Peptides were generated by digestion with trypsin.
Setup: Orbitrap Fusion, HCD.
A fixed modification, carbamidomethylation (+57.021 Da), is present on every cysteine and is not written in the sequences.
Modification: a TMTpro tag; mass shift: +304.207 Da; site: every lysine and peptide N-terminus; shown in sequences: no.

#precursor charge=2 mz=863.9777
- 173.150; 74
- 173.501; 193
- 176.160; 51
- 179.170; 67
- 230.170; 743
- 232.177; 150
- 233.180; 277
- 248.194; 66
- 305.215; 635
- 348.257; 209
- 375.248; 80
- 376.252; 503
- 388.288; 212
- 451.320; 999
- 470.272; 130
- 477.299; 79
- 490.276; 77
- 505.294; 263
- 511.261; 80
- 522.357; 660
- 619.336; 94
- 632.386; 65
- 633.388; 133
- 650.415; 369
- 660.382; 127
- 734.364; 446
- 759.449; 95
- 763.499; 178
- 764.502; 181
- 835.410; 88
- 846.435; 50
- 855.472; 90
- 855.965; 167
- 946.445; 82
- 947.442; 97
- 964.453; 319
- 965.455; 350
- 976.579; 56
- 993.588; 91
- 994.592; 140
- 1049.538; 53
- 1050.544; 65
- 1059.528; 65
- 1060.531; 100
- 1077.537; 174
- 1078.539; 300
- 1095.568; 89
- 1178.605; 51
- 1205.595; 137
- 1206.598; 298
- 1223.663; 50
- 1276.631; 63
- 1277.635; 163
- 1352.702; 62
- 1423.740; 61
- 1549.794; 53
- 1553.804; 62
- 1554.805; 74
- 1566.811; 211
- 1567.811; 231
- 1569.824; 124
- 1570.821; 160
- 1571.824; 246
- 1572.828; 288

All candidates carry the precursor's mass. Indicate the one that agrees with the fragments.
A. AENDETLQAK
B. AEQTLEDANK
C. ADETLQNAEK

A, AENDETLQAK.

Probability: 99%
Labelled peaks:
y1 451.320
y2 522.357
y3 650.415
y4 763.499
y6 993.588
b1 376.252
b2 505.294
b3 619.336
b4 734.364
b6 964.453
b7 1077.537
b8 1205.595
b9 1276.631
y3-NH3 633.388
b6-H2O 946.445
b7-H2O 1059.528
a1 348.257
a2 477.299
a7 1049.538
tag ion 305.215
b6-H2O isotope 947.442
b6 isotope 965.455
a7 isotope 1050.544